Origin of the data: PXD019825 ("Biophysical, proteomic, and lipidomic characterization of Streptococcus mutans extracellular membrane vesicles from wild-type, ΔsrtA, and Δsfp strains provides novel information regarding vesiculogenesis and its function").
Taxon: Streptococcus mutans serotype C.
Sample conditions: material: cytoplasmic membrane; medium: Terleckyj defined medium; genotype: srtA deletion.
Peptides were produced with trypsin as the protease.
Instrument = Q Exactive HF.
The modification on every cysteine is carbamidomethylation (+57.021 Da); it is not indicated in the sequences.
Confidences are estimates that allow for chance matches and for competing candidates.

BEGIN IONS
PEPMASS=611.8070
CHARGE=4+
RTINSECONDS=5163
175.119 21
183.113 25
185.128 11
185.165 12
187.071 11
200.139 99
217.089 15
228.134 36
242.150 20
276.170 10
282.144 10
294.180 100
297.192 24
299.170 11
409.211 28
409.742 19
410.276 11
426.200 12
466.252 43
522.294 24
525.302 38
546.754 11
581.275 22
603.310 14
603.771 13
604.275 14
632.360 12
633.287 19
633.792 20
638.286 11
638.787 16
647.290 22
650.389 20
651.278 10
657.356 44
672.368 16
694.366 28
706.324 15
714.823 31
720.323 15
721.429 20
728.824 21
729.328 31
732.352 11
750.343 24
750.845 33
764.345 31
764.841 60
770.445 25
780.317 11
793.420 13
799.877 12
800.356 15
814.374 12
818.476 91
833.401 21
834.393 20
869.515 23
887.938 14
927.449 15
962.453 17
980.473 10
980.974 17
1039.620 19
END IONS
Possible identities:
1) NLASVDAAVVNNSYAVPAKIDFK with a calcium ion in place of two protons (+37.947 Da) (unlocalised) [tentative, 40%]
2) anything else [tentative, 60%]
Neutral mass: 2443.199 Da
Labelled peaks:
y(2)+: 294.180
y(3)+: 409.211
y(4)+: 522.294
y(5)+: 650.389
y(6)+: 721.429
y(7)+: 818.476
y(7)++: 409.742
y(18)++: 980.473
b(2)+: 228.134
b(3)+: 299.170
b(8)+: 780.317
y(2)-H2O+: 276.170
b(3)-NH3+: 282.144
a(2)+: 200.139
int AAV: 242.150
int PAK: 297.192
int PAKI: 410.276
int PAKID: 525.302
int PAKIDF: 672.368
y(18)++ M+1: 980.974